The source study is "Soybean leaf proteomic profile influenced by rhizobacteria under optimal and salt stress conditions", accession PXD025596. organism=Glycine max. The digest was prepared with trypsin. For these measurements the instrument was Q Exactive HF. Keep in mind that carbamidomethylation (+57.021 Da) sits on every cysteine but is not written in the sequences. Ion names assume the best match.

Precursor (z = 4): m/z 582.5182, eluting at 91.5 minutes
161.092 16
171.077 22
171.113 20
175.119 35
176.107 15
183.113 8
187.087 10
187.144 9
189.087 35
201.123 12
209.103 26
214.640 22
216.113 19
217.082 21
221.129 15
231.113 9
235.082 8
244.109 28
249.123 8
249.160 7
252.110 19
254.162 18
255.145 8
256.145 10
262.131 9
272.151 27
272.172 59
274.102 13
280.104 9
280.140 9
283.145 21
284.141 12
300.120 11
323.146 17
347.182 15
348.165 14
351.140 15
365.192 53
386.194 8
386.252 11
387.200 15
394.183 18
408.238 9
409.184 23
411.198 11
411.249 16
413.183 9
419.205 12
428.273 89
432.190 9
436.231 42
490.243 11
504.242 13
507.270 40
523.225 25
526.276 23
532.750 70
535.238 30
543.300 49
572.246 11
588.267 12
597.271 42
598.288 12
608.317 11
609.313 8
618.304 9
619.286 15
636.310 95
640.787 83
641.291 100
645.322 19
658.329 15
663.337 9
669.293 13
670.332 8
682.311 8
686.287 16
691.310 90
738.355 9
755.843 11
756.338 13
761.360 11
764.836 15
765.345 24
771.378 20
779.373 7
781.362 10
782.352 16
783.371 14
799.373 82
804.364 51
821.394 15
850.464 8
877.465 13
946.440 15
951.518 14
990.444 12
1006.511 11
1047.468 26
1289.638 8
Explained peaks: y1 (175.119) | y2 (272.172) | y3 (428.273) | y3(2+) (214.640) | y4 (543.300) | y4(2+) (272.151) | y5 (658.329) | y6 (821.394) | y6(2+) (411.198) | y7(2+) (504.242) | y8(2+) (532.750) | y9(2+) (597.271) | y10(2+) (640.787) | y11(2+) (691.310) | b3 (365.192) | b4 (436.231) | b5 (507.270) | b6 (636.310) | b7 (799.373) | b8 (946.440) | y2-H2O (254.162) | y2-NH3 (255.145) | y3-NH3 (411.249) | y4-NH3 (526.276) | y6-NH3 (804.364) | y7-NH3 (990.444) | y8-NH3 (1047.468) | y9-H2O(2+) (588.267) | y11-H2O(2+) (682.311) | y12-H2O(2+) (755.843) | y12-NH3(2+) (756.338) | b3-H2O (347.182) | b3-NH3 (348.165) | b4-NH3 (419.205) | b5-NH3 (490.243) | b6-H2O (618.304) | b6-NH3 (619.286) | b7-H2O (781.362) | b7-NH3 (782.352) | a4 (408.238) | a6 (608.317) | a7 (771.378) | int(TS-CO) (161.092) | int(TS-H2O) (171.077) | int(TS) (189.087) | int(HA) (209.103) | int(GW-CO) (216.113) | int(SE) (217.082) | int(FT-CO) (221.129) | int(FT-H2O) (231.113) | int(GW) (244.109) | int(FT) (249.123) | int(NH) (252.110) | int(SEG) (274.102) | int(HAA) (280.140) | int(NHA) (323.146) | int(NHAA) (394.183) | int(HAAE) (409.184) | y10(2+) 13C (641.291)
What it could be: {"LNHAAEYFTSEGWYDDRPR": "high"}
Modifications: none | Share of listed intensity explained: 77% | Bond coverage: 16 of 18 | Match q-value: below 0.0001 | Measured neutral mass: 2326.044 Da